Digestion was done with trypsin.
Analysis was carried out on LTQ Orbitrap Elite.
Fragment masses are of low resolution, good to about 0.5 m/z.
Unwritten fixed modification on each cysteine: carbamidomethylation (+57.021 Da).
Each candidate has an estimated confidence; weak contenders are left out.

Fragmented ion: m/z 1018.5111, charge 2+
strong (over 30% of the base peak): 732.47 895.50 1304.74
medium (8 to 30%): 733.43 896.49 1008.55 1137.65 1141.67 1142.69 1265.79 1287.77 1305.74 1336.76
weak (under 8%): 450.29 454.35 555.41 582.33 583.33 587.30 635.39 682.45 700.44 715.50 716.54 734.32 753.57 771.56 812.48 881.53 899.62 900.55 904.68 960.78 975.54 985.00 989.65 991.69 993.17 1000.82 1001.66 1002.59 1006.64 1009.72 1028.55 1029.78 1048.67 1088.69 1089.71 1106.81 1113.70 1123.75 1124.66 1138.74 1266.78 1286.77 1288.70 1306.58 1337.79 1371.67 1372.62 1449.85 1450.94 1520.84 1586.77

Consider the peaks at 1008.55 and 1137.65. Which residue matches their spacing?
It works out to 129.10, which fits glutamate (E) (residue mass 129.04).

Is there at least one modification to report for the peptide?
None to report.

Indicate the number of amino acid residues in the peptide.
Residue count: 18.

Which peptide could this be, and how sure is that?
* TDGLEALAQEIYPGQQFR (0.99)

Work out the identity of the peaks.
m/z 450.29: y3
m/z 635.39: y5
m/z 732.47: y6
m/z 895.50: y7
m/z 1008.55: y8
m/z 1137.65: y9
m/z 1265.79: y10
m/z 1336.76: y11
m/z 1449.85: y12
m/z 1520.84: y13
m/z 700.44: b7
m/z 771.56: b8
m/z 899.62: b9
m/z 1028.55: b10
m/z 1141.67: b11
m/z 1304.74: b12
m/z 715.50: y6-17
m/z 682.45: b7-18
m/z 881.53: b9-18
m/z 1123.75: b11-18
m/z 1286.77: b12-18
m/z 1287.77: b12-17
m/z 716.54: y6-17+i
m/z 733.43: y6+i
m/z 896.49: y7+i
m/z 1138.74: y9+i
m/z 1142.69: b11+i
m/z 1266.78: y10+i
m/z 1288.70: b12-17+i
m/z 1305.74: b12+i
m/z 1337.79: y11+i
m/z 1450.94: y12+i

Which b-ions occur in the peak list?
b7, b8, b9, b10, b11 and b12.

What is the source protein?
3-beta hydroxysteroid dehydrogenase/isomerase domain-containing protein (Tb10.05.0070, Q388N6), residues 446 to 463.

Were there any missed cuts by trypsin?
Count: 0.

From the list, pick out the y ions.
y3, y5, y6, y7, y8, y9, y10, y11, y12 and y13.